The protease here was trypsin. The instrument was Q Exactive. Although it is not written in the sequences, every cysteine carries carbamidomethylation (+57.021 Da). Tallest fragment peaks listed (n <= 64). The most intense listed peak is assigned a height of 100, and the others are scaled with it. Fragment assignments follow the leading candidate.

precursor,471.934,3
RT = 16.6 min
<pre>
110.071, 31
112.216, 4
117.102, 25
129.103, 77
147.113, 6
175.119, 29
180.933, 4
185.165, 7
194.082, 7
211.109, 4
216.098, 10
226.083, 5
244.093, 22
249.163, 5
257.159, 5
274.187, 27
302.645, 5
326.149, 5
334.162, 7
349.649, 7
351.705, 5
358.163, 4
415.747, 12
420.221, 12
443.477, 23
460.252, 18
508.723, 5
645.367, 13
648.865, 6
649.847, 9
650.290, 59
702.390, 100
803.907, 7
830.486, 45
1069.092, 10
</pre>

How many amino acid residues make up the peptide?
13 residues.

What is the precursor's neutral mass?
First m/z − 1.00728, then × 3: 1412.780 Da.

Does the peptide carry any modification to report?
The answer is no.

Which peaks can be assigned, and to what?
175.119 is y1, 211.109 is b2-NH3, 216.098 is NE-CO internal, 226.083 is NE-H2O internal, 244.093 is NE internal, 257.159 is y2-NH3, 274.187 is y2, 415.747 is y8++, 460.252 is y4, 645.367 is y6, 702.390 is y7, 830.486 is y8

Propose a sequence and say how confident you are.
VQNELKGGKGEVR
Confidence in the match: near certain, 99%